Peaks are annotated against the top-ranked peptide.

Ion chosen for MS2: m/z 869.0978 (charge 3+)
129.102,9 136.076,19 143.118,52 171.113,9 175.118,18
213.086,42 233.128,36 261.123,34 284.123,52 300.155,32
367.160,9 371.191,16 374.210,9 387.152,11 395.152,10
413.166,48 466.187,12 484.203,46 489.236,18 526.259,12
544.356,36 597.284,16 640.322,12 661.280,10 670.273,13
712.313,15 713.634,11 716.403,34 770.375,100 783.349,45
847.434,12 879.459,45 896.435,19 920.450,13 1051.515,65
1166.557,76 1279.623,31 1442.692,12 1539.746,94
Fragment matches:
770.375 → y14^2+
1539.746 → y14
1166.557 → y11
1051.515 → y10
143.118 → a2
284.123 → int. PDA
413.166 → int. PDAE
484.203 → int. PDAEA
879.459 → y8
213.086 → int. PD
233.128 → int. PY-CO
544.356 → y5
261.123 → int. PY
716.403 → y7
300.155 → int. AID
1279.623 → y12
136.076 → imm. Y
489.236 → y9-NH3^2+
175.118 → y1
371.191 → int. AIDA
597.284 → int. PDAEAI
526.259 → y10^2+
640.322 → y12^2+
1442.692 → y13
387.152 → int. DAEA
661.280 → int. PYIDGD
171.113 → b2
Proposed peptide: AVPDAEAIDALPYIDGDYGDAAVKR
Posterior probability: 0.90
Modified residues: none
Formula: C115H177N29O40
Monoisotopic mass: 2604.2708 Da
Precursor mass error: +0.3 ppm
Intensity explained: 85%
Cleavages seen: 10 of 24
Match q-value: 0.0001
From protein: Pre-mRNA-splicing factor (SHCRBa_261_O20_F_50, A0A059PZ63)

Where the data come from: The peptides come from proteins digested with trypsin. The peptides were measured on Q Exactive.